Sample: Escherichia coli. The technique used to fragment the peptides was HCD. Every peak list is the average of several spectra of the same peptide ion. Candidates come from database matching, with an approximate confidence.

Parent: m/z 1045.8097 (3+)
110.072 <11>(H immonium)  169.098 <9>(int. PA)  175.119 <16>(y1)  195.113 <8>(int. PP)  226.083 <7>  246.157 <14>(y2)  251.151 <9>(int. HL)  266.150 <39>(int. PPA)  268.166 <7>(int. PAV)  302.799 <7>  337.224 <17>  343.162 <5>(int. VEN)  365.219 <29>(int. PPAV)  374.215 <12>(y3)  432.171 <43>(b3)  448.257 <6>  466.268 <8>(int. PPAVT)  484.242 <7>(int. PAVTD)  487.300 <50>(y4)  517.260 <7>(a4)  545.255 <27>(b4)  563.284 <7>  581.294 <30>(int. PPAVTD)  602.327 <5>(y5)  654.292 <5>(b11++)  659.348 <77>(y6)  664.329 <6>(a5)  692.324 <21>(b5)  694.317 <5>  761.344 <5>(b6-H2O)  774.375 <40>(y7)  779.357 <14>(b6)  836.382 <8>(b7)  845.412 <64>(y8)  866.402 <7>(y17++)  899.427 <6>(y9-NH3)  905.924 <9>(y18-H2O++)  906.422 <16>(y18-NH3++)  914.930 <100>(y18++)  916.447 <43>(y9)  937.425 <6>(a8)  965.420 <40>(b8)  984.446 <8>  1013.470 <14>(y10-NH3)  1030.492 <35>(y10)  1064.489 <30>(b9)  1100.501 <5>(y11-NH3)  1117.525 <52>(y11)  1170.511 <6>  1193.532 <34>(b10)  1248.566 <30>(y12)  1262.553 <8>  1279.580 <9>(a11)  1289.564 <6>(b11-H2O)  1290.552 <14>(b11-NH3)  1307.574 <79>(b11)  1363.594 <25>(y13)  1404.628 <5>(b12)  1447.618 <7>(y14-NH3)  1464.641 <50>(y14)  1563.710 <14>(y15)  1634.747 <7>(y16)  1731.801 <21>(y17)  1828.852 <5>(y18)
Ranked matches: {"YMHLFSGEVENPPAVTDMSNAADGDLQAR": "99%"}
PTMs: none; Share of listed intensity explained: 95%